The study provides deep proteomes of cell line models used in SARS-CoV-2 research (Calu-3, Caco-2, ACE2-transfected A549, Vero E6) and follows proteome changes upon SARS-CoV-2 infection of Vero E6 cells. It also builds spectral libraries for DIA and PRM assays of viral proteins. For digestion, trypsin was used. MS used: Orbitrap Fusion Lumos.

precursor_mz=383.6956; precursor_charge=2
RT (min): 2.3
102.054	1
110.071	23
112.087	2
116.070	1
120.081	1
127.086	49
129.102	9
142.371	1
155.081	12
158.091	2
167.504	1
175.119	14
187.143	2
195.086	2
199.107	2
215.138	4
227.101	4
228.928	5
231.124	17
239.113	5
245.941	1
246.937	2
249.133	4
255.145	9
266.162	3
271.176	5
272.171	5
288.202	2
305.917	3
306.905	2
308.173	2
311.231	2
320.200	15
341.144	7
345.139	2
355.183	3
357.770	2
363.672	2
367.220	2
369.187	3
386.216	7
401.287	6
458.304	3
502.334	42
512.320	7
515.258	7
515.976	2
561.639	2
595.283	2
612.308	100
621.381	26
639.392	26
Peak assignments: 612.31: y(5) | 127.09: a(2) | 175.12: y(1) | 155.08: b(2) | 255.15: y(2)-17 | 341.14: int(PEN) | 515.26: y(4) | 386.22: y(3) | 272.17: y(2) | 227.10: int(PE) | 369.19: y(3)-17 | 355.18: y(6)^2 | 112.09: imm. R-17 | 595.28: y(5)-17 | 199.11: int(PE-28) | 158.09: y(1)-17 | 102.05: imm. E
Best hit: GPPENPR (prob. 0.99)
Mods: none
Calculated mass: 765.3770 Da
Precursor error: -0.4 ppm
Order taken from the database: none